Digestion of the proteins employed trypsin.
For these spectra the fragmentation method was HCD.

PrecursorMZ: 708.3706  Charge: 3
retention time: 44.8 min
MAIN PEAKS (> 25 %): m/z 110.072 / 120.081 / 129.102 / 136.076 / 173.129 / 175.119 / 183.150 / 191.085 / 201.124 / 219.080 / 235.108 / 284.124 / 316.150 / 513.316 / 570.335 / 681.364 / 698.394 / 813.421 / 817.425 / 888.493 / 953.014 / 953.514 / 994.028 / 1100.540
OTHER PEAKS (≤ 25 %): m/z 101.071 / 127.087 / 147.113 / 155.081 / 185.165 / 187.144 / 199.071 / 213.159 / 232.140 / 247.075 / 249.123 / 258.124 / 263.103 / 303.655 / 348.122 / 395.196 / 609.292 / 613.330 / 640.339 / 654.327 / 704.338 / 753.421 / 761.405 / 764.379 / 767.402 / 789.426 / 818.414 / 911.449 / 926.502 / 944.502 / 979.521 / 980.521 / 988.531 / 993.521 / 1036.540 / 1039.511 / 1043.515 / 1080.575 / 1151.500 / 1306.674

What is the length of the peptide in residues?
The peptide has 20 residues.

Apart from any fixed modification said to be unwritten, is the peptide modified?
Yes, this peptide carries oxidation on M1.

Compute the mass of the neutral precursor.
It comes to 2122.090 Da, via (m/z − 1.00728) × 3.

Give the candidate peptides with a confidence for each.
M(ox)AESLRIPEGPIDQGPAIGR
ID confidence: very high, 99%
Could also be: none

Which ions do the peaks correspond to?
813.421  y8
173.129  int. SL-28
570.335  y6
698.394  y7
888.493  y17^2+
513.316  y5
953.514  y18^2+ isotope
219.080  b2
175.119  y1
191.085  a2
1100.540  b10
201.124  int. SL
681.364  y7-17
817.425  b7
284.124  b3-64
953.014  y18^2+
1043.515  b9
789.426  a7
155.081  b2-64
988.531  y19^2+
232.140  y2
926.502  y9
348.122  b3
1080.575  y11
979.521  y19-18^2+
101.071  Q immonium
1036.540  b10-64
944.502  y18-17^2+
704.338  b6
1306.674  y13
753.421  b7-64
640.339  b6-64

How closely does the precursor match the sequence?
The error is +2.8 ppm, given a calculated m/z of 708.3686.

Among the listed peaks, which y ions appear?
y1, y2, y5, y6, y7, y8, y9, y11, y13, y17, y18 and y19.

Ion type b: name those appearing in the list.
b2, b3, b6, b7, b9 and b10.

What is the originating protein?
Alpha-(1,6)-fucosyltransferase (FUT8, Q9BYC5, Homo sapiens), residues 63 to 82.